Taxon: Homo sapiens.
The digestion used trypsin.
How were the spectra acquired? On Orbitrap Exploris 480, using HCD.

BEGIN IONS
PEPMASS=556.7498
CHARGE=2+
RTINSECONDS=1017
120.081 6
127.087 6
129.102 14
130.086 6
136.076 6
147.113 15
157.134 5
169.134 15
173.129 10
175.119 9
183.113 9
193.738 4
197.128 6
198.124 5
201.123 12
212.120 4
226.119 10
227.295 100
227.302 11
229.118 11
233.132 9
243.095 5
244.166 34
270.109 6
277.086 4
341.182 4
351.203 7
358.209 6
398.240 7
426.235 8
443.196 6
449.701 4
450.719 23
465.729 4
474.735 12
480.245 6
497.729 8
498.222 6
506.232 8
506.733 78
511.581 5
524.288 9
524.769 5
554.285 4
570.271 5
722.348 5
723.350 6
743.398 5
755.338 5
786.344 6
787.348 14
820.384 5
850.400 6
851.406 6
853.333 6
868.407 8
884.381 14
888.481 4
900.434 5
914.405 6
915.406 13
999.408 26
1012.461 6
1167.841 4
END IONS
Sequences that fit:
1) LDEM(ox)QEGFK: 99%
Modifications: oxidation on M4
Monoisotopic mass: 1111.4856 Da
Bond coverage: 6 of 8
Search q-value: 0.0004
Protein's organism: Homo sapiens
Measured neutral mass: 1111.485 Da
Annotation:
immonium F 120.081
y1-H2O 129.102
y1-NH3 130.086
y1 147.113
a2 201.123
b2 229.118
y3 351.203
y4 480.245
y6 755.338
y7-CH4SO 820.384
y7 884.381
y8 999.408
Probable co-eluting peptide: VPQTDM(ox)TFR (2+, m/z 555.77): y1 175.119, b2 197.128, b4 426.235, y4 570.271, y6 786.344, y7 914.405